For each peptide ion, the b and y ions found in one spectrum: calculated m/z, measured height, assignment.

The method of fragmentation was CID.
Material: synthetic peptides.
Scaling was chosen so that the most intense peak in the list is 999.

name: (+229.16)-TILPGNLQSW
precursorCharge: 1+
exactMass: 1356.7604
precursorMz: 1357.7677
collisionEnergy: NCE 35
mz: [1153.678, 1066.646, 1027.557, 938.587, 914.473, 825.503, 801.389, 711.460, 654.439, 557.386, 444.302]
intensity: [519, 689, 30, 420, 380, 280, 999, 50, 30, 669, 190]
annotation: ["b9", "b8", "y9", "b7", "y8", "b6", "y7", "b5", "b4", "b3", "b2"]

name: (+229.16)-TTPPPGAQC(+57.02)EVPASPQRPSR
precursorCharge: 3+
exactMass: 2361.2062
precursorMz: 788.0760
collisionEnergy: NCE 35
mz: [1535.773, 1367.683, 1268.614, 1139.572, 1094.607, 1051.039, 1016.505, 1002.512, 995.538, 979.541, 965.981, 917.455, 898.485, 868.928, 851.482, 827.448, 820.402, 780.445, 756.373, 740.416, 723.424, 692.344, 643.363, 626.371, 612.328, 547.807, 529.318, 498.273, 449.746, 432.266, 414.228, 370.712, 359.204, 331.218]
intensity: [10, 60, 90, 10, 130, 20, 270, 140, 130, 230, 999, 160, 10, 110, 110, 20, 40, 30, 400, 90, 80, 80, 20, 30, 40, 420, 20, 150, 10, 250, 90, 50, 80, 90]
annotation: ["b13", "b11", "b10", "b9", "y10", "b18^2+", "y19^2+", "b17^2+", "y9", "b8", "y18^2+", "y17^2+", "y8", "y16^2+", "b7", "y7", "y15^2+", "b6", "y13^2+", "y6", "b5", "y12^2+", "y5", "b4", "y11^2+", "y10^2+", "b3", "y9^2+", "y8^2+", "b2", "y7^2+", "y6^2+", "y3", "b1"]

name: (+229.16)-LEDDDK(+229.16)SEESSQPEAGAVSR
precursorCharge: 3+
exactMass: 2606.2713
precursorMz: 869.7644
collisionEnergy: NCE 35
mz: [1821.875, 1433.650, 1346.618, 1217.576, 1217.087, 1174.636, 1173.571, 1133.019, 1124.037, 1088.533, 1068.498, 1060.008, 1024.489, 1010.985, 1001.501, 959.968, 953.471, 914.469, 911.441, 895.958, 847.412, 817.378, 803.896, 786.410, 760.380, 702.351, 695.859, 689.358, 673.813, 631.337, 587.324, 560.315, 489.278, 472.297, 432.257, 361.219, 343.254]
intensity: [10, 40, 30, 300, 180, 30, 50, 110, 140, 270, 120, 60, 220, 450, 120, 10, 509, 50, 579, 999, 100, 509, 70, 470, 340, 350, 240, 40, 10, 50, 340, 250, 60, 90, 10, 10, 50]
annotation: ["b12", "y14", "y13", "y12", "b19^2+", "b6", "b18^2+", "y19^2+", "b17^2+", "y11", "y18^2+", "b15^2+", "b14^2+", "y17^2+", "y10", "b13^2+", "y16^2+", "y9", "b12^2+", "y15^2+", "b11^2+", "b5", "b10^2+", "y8", "b9^2+", "b4", "b8^2+", "y7", "y13^2+", "b7^2+", "b3", "y6", "y5", "b2", "y4", "y3", "b1"]

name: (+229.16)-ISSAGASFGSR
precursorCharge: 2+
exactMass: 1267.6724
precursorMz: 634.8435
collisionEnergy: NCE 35
mz: [1094.568, 1007.536, 950.514, 926.433, 839.401, 803.446, 752.369, 716.414, 681.331, 645.377, 624.310, 588.355, 553.273, 517.318, 466.241, 430.286, 376.688, 343.254, 319.172]
intensity: [170, 130, 80, 999, 200, 290, 120, 280, 140, 80, 20, 140, 60, 130, 80, 150, 30, 240, 30]
annotation: ["b10", "b9", "b8", "y10", "y9", "b7", "y8", "b6", "y7", "b5", "y6", "b4", "y5", "b3", "y4", "b2", "y8^2+", "b1", "y3"]

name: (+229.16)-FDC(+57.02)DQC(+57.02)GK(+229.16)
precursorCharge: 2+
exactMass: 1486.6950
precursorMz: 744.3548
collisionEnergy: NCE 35
mz: [1112.434, 1111.471, 1055.412, 996.444, 895.382, 836.413, 767.323, 721.386, 652.296, 593.328, 492.266, 433.297, 377.239, 376.276]
intensity: [140, 230, 60, 599, 110, 100, 999, 769, 60, 160, 679, 130, 140, 70]
annotation: ["b7", "y7", "b6", "y6", "b5", "y5", "b4", "y4", "b3", "y3", "b2", "y2", "b1", "y1"]

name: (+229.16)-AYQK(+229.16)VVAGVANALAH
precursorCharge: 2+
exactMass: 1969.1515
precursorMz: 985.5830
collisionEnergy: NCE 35
mz: [1815.089, 1744.052, 1669.959, 1630.968, 1559.931, 1445.888, 1378.837, 1374.851, 1275.782, 1218.761, 1147.724, 1048.656, 1021.579, 949.587, 922.510, 908.048, 872.530, 835.483, 823.442, 815.988, 780.469, 752.405, 723.448, 689.922, 687.929, 638.395, 609.884, 596.315, 592.329, 525.278, 511.293, 464.271, 411.235, 301.207]
intensity: [100, 50, 10, 30, 30, 40, 10, 90, 50, 130, 130, 60, 20, 60, 70, 999, 819, 30, 50, 969, 220, 80, 90, 10, 150, 90, 60, 30, 30, 40, 20, 20, 20, 10]
annotation: ["b14", "b13", "y14", "b12", "b11", "b10", "y12", "b9", "b8", "b7", "b6", "b5", "y11", "b4", "y10", "b14^2+", "b13^2+", "y14^2+", "y9", "b12^2+", "b11^2+", "y8", "b10^2+", "y12^2+", "b9^2+", "b8^2+", "b7^2+", "y6", "b3", "y5", "y11^2+", "b2", "y4", "b1"]

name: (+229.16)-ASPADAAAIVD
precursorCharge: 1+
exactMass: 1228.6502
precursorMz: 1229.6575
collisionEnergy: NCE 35
mz: [1096.620, 997.552, 884.468, 842.425, 813.430, 742.393, 671.356, 556.329, 388.239]
intensity: [759, 999, 749, 20, 350, 200, 819, 40, 50]
annotation: ["b10", "b9", "b8", "y9", "b7", "b6", "b5", "b4", "b2"]

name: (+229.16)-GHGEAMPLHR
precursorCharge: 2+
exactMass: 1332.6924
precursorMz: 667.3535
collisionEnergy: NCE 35
mz: [1159.588, 1047.515, 1022.529, 910.456, 909.445, 853.435, 812.392, 724.392, 681.352, 653.355, 610.315, 580.298, 524.261, 522.315, 511.768, 481.272, 455.732, 427.221, 425.262, 424.251, 406.700, 362.700, 341.180, 312.178, 287.192]
intensity: [589, 150, 310, 769, 90, 160, 999, 739, 330, 450, 999, 519, 140, 689, 150, 230, 30, 30, 70, 250, 150, 60, 90, 60, 130]
annotation: ["b9", "y9", "b8", "y8", "b7", "y7", "b6", "y6", "b5", "y5", "b4", "b9^2+", "y9^2+", "y4", "b8^2+", "b3", "y8^2+", "y7^2+", "y3", "b2", "b6^2+", "y6^2+", "b5^2+", "y2", "b1"]

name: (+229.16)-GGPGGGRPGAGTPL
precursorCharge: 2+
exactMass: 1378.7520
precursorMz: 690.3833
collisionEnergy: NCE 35
mz: [1151.612, 1093.575, 1050.564, 1036.553, 993.543, 939.501, 922.506, 882.479, 865.484, 825.458, 768.431, 624.836, 612.330, 576.310, 555.309, 525.786, 498.287, 497.275, 470.254, 461.756, 441.266, 384.722, 384.719, 344.213, 330.202, 287.192, 229.155]
intensity: [477, 318, 45, 500, 45, 91, 23, 136, 23, 91, 522, 227, 704, 999, 204, 250, 159, 136, 45, 68, 23, 250, 136, 318, 23, 227, 363]
annotation: ["b12", "y13", "b11", "y12", "b10", "y11", "b9", "y10", "b8", "y9", "b7", "b13^2+", "b6", "b12^2+", "b5", "b11^2+", "b4", "b10^2+", "y11^2+", "b9^2+", "b3", "y8^2+", "b7^2+", "b2", "y3", "b1", "y2"]

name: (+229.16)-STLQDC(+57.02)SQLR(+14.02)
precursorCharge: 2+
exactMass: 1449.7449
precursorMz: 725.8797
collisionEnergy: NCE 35
mz: [1262.625, 1149.541, 1134.557, 1033.510, 1021.482, 934.450, 920.425, 792.367, 774.419, 677.340, 659.393, 531.334, 517.309, 430.277, 418.250, 317.202]
intensity: [100, 90, 80, 60, 30, 70, 90, 170, 929, 999, 240, 110, 30, 10, 70, 40]
annotation: ["b9", "b8", "y9", "y8", "b7", "b6", "y7", "y6", "b5", "y5", "b4", "b3", "y4", "y3", "b2", "b1"]

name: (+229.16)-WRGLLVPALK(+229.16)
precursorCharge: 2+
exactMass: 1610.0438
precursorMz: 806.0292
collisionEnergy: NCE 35
mz: [1235.783, 1195.809, 1122.698, 1051.661, 1039.708, 982.686, 954.609, 869.602, 855.540, 756.518, 742.456, 657.450, 629.372, 618.395, 598.408, 572.351, 561.853, 560.397, 526.334, 491.847, 489.360, 477.808, 428.274, 416.250, 376.276]
intensity: [190, 20, 100, 20, 200, 30, 470, 60, 120, 170, 80, 999, 20, 40, 30, 110, 60, 50, 30, 20, 150, 20, 10, 50, 330]
annotation: ["b9", "y9", "b8", "b7", "y8", "y7", "b6", "y6", "b5", "y5", "b4", "y4", "b3", "b9^2+", "y9^2+", "b2", "b8^2+", "y3", "b7^2+", "y7^2+", "y2", "b6^2+", "b5^2+", "b1", "y1"]